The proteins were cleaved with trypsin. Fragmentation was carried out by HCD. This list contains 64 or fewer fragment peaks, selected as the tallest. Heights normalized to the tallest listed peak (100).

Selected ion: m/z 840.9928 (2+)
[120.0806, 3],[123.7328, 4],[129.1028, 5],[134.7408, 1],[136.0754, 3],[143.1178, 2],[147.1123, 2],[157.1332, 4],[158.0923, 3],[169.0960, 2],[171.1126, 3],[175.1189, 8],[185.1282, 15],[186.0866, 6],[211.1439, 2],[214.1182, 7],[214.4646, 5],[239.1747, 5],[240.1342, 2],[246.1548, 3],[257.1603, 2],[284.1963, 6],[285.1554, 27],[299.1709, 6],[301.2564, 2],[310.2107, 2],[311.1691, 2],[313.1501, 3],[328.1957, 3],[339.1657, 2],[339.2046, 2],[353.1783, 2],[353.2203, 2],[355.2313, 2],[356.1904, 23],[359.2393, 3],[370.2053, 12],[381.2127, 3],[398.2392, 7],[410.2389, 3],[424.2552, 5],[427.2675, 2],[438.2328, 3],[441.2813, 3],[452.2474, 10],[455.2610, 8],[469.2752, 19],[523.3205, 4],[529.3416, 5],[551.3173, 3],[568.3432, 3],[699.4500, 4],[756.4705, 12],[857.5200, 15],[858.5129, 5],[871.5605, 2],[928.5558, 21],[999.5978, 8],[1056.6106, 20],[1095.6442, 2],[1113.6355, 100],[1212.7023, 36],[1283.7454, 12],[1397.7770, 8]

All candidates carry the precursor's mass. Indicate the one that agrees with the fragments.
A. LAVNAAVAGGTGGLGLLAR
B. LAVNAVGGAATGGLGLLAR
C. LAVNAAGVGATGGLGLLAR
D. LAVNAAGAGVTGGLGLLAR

B; LAVNAVGGAATGGLGLLAR.

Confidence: confident, 99%
Fragment ions:
* 175.1189 = y1
* 246.1548 = y2
* 359.2393 = y3
* 529.3416 = y5
* 699.4500 = y7
* 756.4705 = y8
* 857.5200 = y9
* 928.5558 = y10
* 999.5978 = y11
* 1056.6106 = y12
* 1113.6355 = y13
* 1212.7023 = y14
* 1283.7454 = y15
* 1397.7770 = y16
* 185.1282 = b2
* 284.1963 = b3
* 398.2392 = b4
* 469.2752 = b5
* 568.3432 = b6
* 158.0923 = y1-NH3
* 381.2127 = b4-NH3
* 452.2474 = b5-NH3
* 551.3173 = b6-NH3
* 157.1332 = a2
* 441.2813 = a5
* 143.1178 = internal AV-CO
* 171.1126 = internal AV
* 186.0866 = internal NA
* 214.1182 = internal VN
* 285.1554 = internal AVN
* 355.2313 = internal GLLA
* 356.1904 = internal AVNA